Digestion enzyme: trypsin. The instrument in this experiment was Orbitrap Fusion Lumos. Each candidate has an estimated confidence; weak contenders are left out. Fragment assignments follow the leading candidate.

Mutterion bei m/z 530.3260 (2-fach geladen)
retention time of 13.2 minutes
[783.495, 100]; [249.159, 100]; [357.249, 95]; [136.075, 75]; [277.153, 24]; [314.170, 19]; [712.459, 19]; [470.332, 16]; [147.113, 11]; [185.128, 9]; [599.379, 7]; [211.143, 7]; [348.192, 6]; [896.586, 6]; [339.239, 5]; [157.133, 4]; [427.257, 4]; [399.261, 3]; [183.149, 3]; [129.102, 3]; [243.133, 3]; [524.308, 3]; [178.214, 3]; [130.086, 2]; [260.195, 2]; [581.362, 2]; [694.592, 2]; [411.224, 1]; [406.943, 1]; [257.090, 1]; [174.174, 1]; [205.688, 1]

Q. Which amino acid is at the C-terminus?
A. Lysine (K).

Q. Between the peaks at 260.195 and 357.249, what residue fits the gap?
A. A residue mass of 97.053, that of proline (P), matches the observed gap of 97.054.

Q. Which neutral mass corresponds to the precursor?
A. The expression (m/z − 1.00728) × 2 evaluates to 1058.637 Da.

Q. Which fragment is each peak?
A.
147.113 y1 +K
260.195 y2 +L
357.249 y3 +P
470.332 y4 +I
599.379 y5 +E
712.459 y6 +L
783.495 y7 +A
896.586 y8 +I
277.153 b2 +YI
348.192 b3 +A
129.102 y1-H2O
130.086 y1-NH3
339.239 y3-H2O
581.362 y5-H2O
249.159 a2
157.133 internal-IA-CO
183.149 internal-IP-CO
185.128 internal-IA
211.143 internal-IP
243.133 internal-LE
314.170 internal-ALE
427.257 internal-IALE
136.075 imm(Y)

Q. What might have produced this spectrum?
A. YIALEIPLK [confident]

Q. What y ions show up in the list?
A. y1, y2, y3, y4, y5, y6, y7 and y8.